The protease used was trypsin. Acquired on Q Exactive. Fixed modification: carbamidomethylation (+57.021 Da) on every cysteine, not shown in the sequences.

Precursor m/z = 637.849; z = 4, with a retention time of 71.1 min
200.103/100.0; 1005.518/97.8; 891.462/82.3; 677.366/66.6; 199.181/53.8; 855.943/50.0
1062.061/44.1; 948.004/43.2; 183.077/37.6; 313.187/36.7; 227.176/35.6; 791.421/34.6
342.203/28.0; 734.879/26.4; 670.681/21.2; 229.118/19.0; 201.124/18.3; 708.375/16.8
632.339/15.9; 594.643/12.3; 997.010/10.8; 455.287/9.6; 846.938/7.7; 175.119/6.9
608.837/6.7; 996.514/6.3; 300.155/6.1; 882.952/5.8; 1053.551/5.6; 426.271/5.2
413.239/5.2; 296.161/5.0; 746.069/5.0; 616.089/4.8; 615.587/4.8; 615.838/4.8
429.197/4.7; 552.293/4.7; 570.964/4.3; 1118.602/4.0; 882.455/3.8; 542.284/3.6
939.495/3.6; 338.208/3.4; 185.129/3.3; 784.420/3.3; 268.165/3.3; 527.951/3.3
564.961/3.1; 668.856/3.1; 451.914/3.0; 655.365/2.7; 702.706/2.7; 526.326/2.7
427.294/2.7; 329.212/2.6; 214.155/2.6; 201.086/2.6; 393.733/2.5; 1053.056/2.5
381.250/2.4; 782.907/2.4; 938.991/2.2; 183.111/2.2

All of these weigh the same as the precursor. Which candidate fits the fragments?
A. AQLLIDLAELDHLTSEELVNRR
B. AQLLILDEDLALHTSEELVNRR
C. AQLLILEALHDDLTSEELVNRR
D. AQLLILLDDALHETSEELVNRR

Option A. Counting the matched b and y ions gives 25 for A, 17 for B, 14 for C and 13 for D.

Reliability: 0.99
Fragment ions: y1 at 175.119 | b2-NH3 at 183.077 | int(LA) at 185.129 | int(LL-CO) at 199.181 | b2 at 200.103 | int(AE) at 201.086 | int(ID-CO) at 201.124 | int(LL) at 227.176 | int(ID) at 229.118 | b3-NH3 at 296.161 | int(DLA) at 300.155 | b3 at 313.187 | y5^2+ at 329.212 | int(LID) at 342.203 | y6^2+ at 393.733 | int(IDLA) at 413.239 | b4 at 426.271 | int(DLAE) at 429.197 | y11^3+ at 451.914 | int(LLID) at 455.287 | y4-H2O at 526.326 | y13^3+ at 527.951 | y9^2+ at 552.293 | y14^3+ at 570.964 | y15^3+ at 594.643 | y10^2+ at 608.837 | y16^3+ at 632.339 | y11-NH3^2+ at 668.856 | y17^3+ at 670.681 | y11^2+ at 677.366 | y18^3+ at 708.375 | y12^2+ at 734.879 | y19^3+ at 746.069 | y13-NH3^2+ at 782.907 | y13^2+ at 791.421 | y14-H2O^2+ at 846.938 | y14^2+ at 855.943 | y15-H2O^2+ at 882.455 | y15-NH3^2+ at 882.952 | y15^2+ at 891.462 | y16-H2O^2+ at 938.991 | y16-NH3^2+ at 939.495 | y16^2+ at 948.004 | y17-H2O^2+ at 996.514 | y17-NH3^2+ at 997.010 | y17^2+ at 1005.518 | y18-H2O^2+ at 1053.056 | y18-NH3^2+ at 1053.551 | y18^2+ at 1062.061 | y19^2+ at 1118.602